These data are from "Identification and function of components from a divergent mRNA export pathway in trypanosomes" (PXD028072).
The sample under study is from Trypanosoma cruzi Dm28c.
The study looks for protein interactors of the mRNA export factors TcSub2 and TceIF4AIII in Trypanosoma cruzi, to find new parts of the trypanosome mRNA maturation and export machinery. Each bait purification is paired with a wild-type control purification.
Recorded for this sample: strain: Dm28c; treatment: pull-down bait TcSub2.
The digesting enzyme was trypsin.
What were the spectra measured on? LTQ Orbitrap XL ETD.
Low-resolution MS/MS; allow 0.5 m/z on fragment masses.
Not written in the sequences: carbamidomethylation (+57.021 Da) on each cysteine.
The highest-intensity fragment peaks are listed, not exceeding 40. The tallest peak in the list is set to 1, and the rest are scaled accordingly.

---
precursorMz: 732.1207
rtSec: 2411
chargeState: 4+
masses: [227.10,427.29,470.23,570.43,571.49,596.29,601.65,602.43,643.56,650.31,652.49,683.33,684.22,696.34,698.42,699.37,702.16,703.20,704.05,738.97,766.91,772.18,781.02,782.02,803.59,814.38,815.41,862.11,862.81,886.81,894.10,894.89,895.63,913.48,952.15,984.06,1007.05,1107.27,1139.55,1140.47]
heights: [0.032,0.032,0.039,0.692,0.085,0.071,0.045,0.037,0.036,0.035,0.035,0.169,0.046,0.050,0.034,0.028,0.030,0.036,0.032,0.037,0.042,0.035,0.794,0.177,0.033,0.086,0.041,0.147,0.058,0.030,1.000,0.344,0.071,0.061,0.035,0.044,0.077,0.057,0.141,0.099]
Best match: HQILIRPGSAETEQPEPEVTPDQEPK (confidence 0.90)
Mods: none
Calculated mass: 2924.4516 Da
Mass error: +0.7 ppm
Cleavages seen: 7 of 25
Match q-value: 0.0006
From protein: RNA-binding protein (TCDM_02118, V5BX42)
Residues: 156-181
Taxon: Trypanosoma cruzi
Neutral mass: 2924.454 Da
Assigned peaks: {"y2-NH3": 227.10, "y10++": 570.43, "b12++": 652.49, "y12++": 683.33, "y6-NH3": 696.34, "b14++": 781.02, "y7": 814.38, "y7 isotope": 815.41, "y15++": 862.11, "b16++": 894.10, "y8": 913.48, "b18++": 1007.05, "b20++": 1107.27, "y10": 1139.55, "y10 isotope": 1140.47}